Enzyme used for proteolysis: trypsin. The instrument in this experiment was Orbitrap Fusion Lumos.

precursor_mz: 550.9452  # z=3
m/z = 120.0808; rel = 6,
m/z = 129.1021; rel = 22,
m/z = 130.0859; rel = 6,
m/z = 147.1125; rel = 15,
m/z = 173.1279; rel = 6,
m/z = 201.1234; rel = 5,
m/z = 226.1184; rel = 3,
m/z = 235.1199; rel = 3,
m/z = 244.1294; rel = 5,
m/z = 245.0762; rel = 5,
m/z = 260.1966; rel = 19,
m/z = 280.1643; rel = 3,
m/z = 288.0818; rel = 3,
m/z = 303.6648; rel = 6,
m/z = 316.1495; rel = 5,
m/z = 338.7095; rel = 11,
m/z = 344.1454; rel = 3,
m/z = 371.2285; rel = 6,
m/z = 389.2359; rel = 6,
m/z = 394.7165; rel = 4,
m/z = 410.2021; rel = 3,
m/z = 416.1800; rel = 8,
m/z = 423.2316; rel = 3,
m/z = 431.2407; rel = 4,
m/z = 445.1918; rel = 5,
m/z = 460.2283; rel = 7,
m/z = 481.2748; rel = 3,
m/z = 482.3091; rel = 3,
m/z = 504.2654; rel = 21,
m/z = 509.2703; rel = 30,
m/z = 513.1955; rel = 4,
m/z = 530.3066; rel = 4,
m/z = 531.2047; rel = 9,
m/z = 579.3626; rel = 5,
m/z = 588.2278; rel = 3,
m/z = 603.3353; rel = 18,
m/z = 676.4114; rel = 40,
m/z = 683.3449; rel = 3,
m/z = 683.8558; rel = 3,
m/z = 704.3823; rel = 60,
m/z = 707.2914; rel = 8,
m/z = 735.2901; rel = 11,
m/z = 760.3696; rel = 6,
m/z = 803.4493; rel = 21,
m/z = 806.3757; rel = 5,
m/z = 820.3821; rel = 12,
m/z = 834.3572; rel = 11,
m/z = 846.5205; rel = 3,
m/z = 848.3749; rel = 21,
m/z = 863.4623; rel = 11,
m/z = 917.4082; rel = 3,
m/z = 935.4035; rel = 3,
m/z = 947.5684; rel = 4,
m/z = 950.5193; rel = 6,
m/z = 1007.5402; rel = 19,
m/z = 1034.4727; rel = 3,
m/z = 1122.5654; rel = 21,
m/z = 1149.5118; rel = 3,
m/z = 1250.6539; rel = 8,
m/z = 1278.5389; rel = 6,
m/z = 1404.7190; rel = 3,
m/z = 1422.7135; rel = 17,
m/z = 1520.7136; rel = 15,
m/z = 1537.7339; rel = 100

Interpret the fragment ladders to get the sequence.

The neutral mass is 1649.814 Da for the 3+ precursor at m/z 550.9452.

Starting from water plus a proton (19.018), the y series reads from the C-terminus:
y1 147.1125: +128.0947 = K
y2 260.1966: +113.0841 = L/I
y3 389.2359: +129.0393 = E
y4 504.2654: +115.0295 = D
y5 603.3353: +99.0699 = V
y6 704.3823: +101.0470 = T
y7 803.4493: +99.0670 = V
y8 950.5193: +147.0700 = F
y9 1007.5402: +57.0209 = G
y10 1122.5654: +115.0252 = D
y11 1250.6539: +128.0885 = K
y13 1422.7135: +172.0596 = a gap (could be D + G, in either order)
y14 1537.7339: +115.0204 = D
The whole peptide (MH+) lies 113.09 above the last y ion, matching L/I

These steps get as far as LD<172.0596>KDGFVTVDELK, leaving the gaps open. Mass does not tell L from I, so L stands for either.

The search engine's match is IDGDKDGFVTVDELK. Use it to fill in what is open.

172.0596: GD, 172.048 by calculation
The peptide's calculated mass is 1649.815 Da.

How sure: confident
Peak identities: 120.0808 = immonium F, 129.1021 = y1-H2O+, 130.0859 = y1-NH3+, 147.1125 = y1+, 201.1234 = a2+, 244.1294 = int DK, 245.0762 = int DE, 260.1966 = y2+, 288.0818 = int DGD, 316.1495 = int TVD, 344.1454 = int VDE, 371.2285 = y3-H2O+, 389.2359 = y3+, 416.1800 = b8-NH3++, 445.1918 = int TVDE, 504.2654 = y4+, 603.3353 = y5+, 683.3449 = y12++, 704.3823 = y6+, 760.3696 = y14-H2O++, 803.4493 = y7+, 820.3821 = a8+, 848.3749 = b8+, 950.5193 = y8+, 1007.5402 = y9+, 1122.5654 = y10+, 1250.6539 = y11+, 1422.7135 = y13+, 1520.7136 = y14-NH3+, 1537.7339 = y14+